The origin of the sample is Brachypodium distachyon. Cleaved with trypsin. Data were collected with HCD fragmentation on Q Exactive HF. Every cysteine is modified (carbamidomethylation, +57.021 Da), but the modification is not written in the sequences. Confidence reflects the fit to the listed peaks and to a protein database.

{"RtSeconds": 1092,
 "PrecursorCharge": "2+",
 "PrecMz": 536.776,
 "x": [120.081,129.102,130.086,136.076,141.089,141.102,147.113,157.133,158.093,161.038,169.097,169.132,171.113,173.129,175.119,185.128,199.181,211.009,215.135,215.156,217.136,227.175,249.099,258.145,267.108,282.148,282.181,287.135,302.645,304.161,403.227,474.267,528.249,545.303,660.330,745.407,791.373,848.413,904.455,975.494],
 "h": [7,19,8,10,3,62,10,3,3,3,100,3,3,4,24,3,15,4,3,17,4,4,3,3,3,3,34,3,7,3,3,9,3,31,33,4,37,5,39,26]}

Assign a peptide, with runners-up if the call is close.
PALMDAAVER
Confidence: very strong, 99%
Other contenders: none close

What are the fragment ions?
175.119,y1
304.161,y2
403.227,y3
474.267,y4
545.303,y5
660.330,y6
791.373,y7
904.455,y8
975.494,y9
169.097,b2
282.181,b3
528.249,b5
158.093,y1-NH3
287.135,y2-NH3
141.102,a2
157.133,internal-AL-CO
171.113,internal-AV
185.128,internal-AL

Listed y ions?
y1, y2, y3, y4, y5, y6, y7, y8 and y9.

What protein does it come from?
Carbonic anhydrase (LOC100834303, A0A0Q3ISW1), residues 53 to 62.

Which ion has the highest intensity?
mz=169.097; ion=b2; description=the first 2 residues (PA), charge 1+